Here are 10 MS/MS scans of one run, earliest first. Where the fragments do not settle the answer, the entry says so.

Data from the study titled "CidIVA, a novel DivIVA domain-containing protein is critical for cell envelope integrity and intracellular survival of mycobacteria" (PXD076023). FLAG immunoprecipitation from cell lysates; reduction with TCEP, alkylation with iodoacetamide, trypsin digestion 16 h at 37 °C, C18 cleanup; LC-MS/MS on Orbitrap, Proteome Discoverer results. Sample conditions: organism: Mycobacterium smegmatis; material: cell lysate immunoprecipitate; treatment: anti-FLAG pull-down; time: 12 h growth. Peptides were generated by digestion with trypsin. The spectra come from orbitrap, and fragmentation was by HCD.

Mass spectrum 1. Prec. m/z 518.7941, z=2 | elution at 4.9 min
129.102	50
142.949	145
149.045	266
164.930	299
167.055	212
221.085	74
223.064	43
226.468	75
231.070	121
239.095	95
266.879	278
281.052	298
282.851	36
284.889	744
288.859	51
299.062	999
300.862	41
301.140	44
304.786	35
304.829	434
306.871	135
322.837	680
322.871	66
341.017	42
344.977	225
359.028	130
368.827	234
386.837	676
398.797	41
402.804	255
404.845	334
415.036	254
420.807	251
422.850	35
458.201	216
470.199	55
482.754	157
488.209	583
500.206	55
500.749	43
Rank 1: unassigned

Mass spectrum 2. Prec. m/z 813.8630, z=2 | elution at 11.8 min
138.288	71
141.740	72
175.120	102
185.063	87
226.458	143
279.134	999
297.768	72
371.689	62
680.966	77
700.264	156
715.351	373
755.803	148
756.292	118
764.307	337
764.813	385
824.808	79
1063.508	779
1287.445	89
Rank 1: no confident match

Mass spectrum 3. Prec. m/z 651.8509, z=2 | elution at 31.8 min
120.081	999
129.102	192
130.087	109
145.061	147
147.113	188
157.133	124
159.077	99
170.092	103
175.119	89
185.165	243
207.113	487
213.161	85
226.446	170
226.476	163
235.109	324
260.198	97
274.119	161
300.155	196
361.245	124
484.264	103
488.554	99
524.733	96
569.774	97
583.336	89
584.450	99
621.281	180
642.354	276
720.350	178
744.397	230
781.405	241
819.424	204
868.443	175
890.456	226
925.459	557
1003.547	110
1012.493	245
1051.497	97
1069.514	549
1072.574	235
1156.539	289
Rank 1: GEILAVVGESGSGK (fairly confident, 90%)
Peak identities:
ion	m/z
y1	147.113
y7	621.281
y8	720.350
y9	819.424
y10	890.456
y11	1003.547
b3	300.155
b6	583.336
y1-H2O	129.102
y1-NH3	130.087
a2	159.077

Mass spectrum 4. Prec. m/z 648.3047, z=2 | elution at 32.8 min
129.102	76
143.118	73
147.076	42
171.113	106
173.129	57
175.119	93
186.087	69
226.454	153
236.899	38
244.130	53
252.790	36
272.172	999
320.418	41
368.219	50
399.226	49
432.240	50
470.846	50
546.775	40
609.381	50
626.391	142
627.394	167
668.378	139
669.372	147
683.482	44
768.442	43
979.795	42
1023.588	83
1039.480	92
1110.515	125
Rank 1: GQASDYELWAR (leaning, 80%)
Peak identities:
ion	m/z
y1	175.119
y3	432.240
y8	1039.480
y9	1110.515
b2	186.087

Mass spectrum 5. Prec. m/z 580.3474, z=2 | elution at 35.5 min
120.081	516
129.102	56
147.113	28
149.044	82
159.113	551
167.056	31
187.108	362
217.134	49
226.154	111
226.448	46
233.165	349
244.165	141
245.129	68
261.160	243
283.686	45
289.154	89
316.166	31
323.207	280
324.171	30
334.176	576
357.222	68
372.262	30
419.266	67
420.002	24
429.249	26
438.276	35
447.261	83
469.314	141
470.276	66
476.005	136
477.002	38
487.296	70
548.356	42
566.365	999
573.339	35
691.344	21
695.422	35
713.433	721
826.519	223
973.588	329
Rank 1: SVFLATVK[Acetyl]PR (doubtful, 30%)
Peak identities:
ion	m/z
y6	713.433
y6(2+)	357.222
y7	826.519
y8	973.588
y8(2+)	487.296
b2	187.108
b3	334.176
b4	447.261
y6-H2O	695.422
b3-H2O	316.166
b4-H2O	429.249
a2	159.113
a4	419.266
int. FL-CO	233.165
int. FL	261.160
immonium F	120.081

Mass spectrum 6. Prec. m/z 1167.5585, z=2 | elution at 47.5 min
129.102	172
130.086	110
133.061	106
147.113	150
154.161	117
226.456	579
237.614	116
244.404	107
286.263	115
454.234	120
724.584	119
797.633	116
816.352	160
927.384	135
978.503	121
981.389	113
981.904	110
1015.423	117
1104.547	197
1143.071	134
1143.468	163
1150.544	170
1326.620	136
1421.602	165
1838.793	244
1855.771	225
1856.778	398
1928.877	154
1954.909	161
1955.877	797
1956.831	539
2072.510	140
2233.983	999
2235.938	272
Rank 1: unknown

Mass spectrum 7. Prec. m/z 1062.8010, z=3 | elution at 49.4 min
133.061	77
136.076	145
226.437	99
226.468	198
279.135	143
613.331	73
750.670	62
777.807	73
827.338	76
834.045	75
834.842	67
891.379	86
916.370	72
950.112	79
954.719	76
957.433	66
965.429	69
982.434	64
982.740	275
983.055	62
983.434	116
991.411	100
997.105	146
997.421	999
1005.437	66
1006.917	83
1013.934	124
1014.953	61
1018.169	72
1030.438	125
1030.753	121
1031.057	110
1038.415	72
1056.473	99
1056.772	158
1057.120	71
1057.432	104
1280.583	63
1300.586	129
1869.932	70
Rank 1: not identified

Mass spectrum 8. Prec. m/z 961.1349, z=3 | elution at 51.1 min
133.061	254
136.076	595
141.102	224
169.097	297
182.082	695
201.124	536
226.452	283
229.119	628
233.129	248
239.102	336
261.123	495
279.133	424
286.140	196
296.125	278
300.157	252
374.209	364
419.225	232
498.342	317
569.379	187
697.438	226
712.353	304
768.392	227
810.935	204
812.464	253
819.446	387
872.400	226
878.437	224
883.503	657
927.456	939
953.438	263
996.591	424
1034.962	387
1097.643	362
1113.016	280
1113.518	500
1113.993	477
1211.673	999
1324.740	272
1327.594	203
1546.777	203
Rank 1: none found

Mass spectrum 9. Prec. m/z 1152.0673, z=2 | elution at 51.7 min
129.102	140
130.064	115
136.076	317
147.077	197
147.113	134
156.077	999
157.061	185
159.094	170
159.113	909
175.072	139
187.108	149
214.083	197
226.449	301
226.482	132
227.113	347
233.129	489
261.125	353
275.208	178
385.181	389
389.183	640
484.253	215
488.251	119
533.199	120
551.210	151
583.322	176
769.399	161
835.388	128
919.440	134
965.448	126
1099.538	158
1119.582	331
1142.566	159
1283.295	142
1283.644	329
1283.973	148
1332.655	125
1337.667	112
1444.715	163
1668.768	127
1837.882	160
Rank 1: unassigned

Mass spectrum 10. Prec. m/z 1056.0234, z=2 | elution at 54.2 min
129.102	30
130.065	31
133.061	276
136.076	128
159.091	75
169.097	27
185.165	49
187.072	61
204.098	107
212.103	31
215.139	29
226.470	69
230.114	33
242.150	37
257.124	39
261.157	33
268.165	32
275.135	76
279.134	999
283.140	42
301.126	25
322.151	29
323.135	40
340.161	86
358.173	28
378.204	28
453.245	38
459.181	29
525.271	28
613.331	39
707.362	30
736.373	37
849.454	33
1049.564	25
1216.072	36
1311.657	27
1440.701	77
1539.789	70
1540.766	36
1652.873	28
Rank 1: ASDNAIVEDFTVLAAQYQR (fairly confident, 90%)
Peak identities:
ion	m/z
y6	736.373
y7	849.454
y9	1049.564
y11	1311.657
y12	1440.701
y13	1539.789
y14	1652.873
b5	459.181
immonium Y	136.076